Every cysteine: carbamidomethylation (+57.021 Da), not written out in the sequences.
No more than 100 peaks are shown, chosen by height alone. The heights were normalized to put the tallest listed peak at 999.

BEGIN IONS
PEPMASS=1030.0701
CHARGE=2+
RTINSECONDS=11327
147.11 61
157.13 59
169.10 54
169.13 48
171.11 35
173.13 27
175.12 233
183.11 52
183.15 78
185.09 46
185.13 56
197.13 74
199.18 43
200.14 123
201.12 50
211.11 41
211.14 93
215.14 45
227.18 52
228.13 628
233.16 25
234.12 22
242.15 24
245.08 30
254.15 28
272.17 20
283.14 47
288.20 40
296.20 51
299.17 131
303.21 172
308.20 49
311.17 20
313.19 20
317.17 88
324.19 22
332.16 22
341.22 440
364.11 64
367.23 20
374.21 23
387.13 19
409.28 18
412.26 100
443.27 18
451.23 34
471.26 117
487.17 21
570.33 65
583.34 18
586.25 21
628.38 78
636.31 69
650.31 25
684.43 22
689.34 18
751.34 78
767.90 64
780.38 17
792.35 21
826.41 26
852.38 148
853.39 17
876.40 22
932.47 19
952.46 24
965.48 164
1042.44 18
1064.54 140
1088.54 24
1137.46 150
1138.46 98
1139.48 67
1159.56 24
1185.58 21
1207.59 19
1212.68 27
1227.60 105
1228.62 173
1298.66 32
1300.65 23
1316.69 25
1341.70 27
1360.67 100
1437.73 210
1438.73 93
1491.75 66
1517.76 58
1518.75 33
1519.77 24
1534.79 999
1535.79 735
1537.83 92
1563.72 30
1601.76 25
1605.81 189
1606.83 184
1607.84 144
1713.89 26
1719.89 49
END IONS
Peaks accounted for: 175.12 (y1); 650.31 (y5); 751.34 (y6); 852.38 (y7); 965.48 (y8); 1064.54 (y9); 1227.60 (y10); 1437.73 (y12); 1534.79 (y13); 767.90 (y13++); 1605.81 (y14); 228.13 (b2); 341.22 (b3); 1517.76 (y13-NH3); 211.11 (b2-NH3); 324.19 (b3-NH3); 200.14 (a2); 157.13 (internal-IA-CO); 169.10 (internal-AP); 183.15 (internal-PL-CO); 185.13 (internal-IA); 197.13 (internal-LT-H2O); 199.18 (internal-LI-CO); 211.14 (internal-PL); 215.14 (internal-LT); 227.18 (internal-LI); 308.20 (internal-PPL); 374.21 (internal-PLY); 412.26 (internal-NLIA); 471.26 (internal-PPLY); 570.33 (internal-PPLYV); 853.39 (y7 isotope); 1438.73 (y12 isotope); 1535.79 (y13 isotope); 1606.83 (y14 isotope); 1607.84 (y14 2nd isotope)
Call: INLIAPPLYVLTTQTMDR 0.99
Chemical formula: C93H155N23O27S | Source protein: Eukaryotic translation initiation factor 2 subunit 1 (Q95W35) | Organism: Schistosoma mansoni | Neutral mass: 2058.126 Da

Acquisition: The sample derives from Schistosoma mansoni. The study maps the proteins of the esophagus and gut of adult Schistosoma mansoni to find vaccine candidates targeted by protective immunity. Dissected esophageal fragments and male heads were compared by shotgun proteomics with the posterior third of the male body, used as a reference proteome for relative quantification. Experimental condition: material: male posterior third (back end); time: adult, 45 days after mouse infection; sex: male. Protease for the digest: trypsin.